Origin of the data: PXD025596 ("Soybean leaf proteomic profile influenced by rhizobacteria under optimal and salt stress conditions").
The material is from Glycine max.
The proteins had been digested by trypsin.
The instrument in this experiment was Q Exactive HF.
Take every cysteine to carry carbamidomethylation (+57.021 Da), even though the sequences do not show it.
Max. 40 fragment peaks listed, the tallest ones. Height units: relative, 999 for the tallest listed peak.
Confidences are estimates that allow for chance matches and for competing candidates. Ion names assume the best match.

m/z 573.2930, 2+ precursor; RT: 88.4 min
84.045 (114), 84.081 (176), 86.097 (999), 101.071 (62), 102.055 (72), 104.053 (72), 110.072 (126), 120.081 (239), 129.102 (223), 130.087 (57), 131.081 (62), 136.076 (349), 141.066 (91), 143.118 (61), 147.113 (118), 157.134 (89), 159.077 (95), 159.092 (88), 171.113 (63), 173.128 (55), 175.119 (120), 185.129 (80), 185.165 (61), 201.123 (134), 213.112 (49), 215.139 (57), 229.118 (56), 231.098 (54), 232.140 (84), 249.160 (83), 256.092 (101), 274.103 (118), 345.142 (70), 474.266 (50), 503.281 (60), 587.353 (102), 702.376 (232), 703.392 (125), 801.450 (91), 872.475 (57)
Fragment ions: {"175.119": "y1 +R", "232.140": "y2 +G", "474.266": "y4 +LE", "587.353": "y5 +I", "702.376": "y6 +D", "801.450": "y7 +V", "872.475": "y8 +A", "159.077": "b2 +GT", "274.103": "b3 +D", "345.142": "b4 +A", "141.066": "b2-H2O", "256.092": "b3-H2O", "131.081": "a2", "143.118": "internal AV-CO", "171.113": "internal AV", "201.123": "internal DI-CO", "229.118": "internal DI", "84.045": "Imm-E-H2O", "86.097": "Imm-L/I", "102.055": "Imm-E"}
Interpretation: GTDAVDILEGR (99%)
Bond coverage: 8 of 10
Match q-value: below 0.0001
Precursor neutral mass: 1144.571 Da
Order not shown by the fragments: G1-T2, L8-E9